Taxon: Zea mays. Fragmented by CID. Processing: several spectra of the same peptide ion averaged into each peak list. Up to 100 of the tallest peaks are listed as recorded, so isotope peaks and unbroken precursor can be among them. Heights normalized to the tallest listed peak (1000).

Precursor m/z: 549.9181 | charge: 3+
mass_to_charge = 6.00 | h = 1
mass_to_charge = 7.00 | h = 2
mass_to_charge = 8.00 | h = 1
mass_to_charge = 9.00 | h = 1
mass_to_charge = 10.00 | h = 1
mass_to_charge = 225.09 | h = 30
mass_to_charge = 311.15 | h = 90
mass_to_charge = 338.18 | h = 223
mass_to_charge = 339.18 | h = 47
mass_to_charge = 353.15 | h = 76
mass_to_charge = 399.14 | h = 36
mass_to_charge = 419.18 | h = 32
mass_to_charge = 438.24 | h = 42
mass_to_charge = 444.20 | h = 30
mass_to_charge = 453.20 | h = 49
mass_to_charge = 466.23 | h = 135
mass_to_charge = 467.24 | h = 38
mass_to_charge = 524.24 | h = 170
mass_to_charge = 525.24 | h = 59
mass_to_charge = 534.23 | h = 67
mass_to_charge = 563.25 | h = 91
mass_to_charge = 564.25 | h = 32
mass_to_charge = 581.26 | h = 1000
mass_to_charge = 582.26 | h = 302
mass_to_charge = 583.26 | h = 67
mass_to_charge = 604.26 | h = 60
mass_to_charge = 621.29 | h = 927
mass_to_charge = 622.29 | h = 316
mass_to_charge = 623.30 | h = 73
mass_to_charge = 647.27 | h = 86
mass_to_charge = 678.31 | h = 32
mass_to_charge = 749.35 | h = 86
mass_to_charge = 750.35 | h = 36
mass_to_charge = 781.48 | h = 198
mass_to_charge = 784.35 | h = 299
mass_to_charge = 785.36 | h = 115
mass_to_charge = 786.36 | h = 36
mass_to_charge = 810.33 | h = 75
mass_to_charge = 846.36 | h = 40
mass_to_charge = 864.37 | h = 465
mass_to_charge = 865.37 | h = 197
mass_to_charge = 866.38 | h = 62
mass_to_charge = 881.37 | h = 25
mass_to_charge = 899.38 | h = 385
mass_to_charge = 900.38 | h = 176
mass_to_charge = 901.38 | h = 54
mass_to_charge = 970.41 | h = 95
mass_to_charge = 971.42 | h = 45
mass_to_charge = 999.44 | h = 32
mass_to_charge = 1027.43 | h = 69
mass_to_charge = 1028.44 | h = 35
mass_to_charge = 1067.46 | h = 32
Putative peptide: HSGALDPADYPADYR - high, 99%
Taxon: Zea mays
Peaks accounted for: 581.26 b6 | 621.29 y5 | 864.37 b9 | 899.38 y7 | 622.29 y5 isotope | 582.26 b6 isotope | 784.35 y6 | 338.18 y2 | 865.37 b9 isotope | 900.38 y7 isotope | 524.24 y4 | 466.23 b5 | 785.36 y6 isotope | 970.41 y8 | 563.25 b6-H2O | 311.15 y5++ | 749.35 b8 | 353.15 b4 | 623.30 y5 2nd isotope | 1027.43 b10 | 583.26 b6 2nd isotope | 534.23 y9++ | 866.38 b9 2nd isotope | 604.26 y5-NH3 | 525.24 y4 isotope | 901.38 y7 2nd isotope | 453.20 y3 | 339.18 y2 isotope | 971.42 y8 isotope | 438.24 a5 | 846.36 b9-H2O | 467.24 b5 isotope | 399.14 int(DPAD) | 786.36 y6 2nd isotope | 750.35 b8 isotope | 1028.44 b10 isotope | 678.31 b7 | 564.25 b6-H2O isotope | 999.44 a10 | 1067.46 y9 | 225.09 b2 | 881.37 y7-H2O